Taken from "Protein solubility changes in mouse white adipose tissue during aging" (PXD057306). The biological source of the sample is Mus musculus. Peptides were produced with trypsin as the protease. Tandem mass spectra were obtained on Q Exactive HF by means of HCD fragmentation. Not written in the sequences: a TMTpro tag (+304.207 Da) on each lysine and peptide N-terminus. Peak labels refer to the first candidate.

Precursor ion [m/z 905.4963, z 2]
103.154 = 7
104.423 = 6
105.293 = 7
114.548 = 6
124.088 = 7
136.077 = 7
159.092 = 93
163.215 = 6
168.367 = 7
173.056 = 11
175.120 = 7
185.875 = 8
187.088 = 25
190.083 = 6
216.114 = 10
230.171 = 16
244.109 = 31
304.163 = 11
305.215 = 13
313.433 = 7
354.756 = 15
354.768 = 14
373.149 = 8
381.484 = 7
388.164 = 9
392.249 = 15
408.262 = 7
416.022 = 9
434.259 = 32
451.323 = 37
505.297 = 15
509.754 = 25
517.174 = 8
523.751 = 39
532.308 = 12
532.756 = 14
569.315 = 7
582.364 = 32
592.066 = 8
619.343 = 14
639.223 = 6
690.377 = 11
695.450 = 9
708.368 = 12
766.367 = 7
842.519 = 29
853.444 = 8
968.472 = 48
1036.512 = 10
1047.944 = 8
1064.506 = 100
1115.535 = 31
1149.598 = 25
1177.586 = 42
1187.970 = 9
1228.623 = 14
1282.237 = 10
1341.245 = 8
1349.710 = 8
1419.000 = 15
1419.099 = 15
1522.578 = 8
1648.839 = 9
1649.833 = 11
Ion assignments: 451.323 y1, 582.364 y2, 695.450 y3, 842.519 y4, 434.259 b1, 505.297 b2, 619.343 b3, 690.377 b4, 853.444 b5, 968.472 b6, 1115.535 b7, 1228.623 b8, 136.077 imm Y, 305.215 cleaved tag
Peptide: EANAYDFIMK
How sure: very strong
Next best: none close
Mods: only the fixed ones; Calculated monoisotopic mass: 1808.9628 Da; Error: +8.4 ppm; Backbone bonds with an ion: 9 of 9; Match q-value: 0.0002; Order not shown by the fragments: none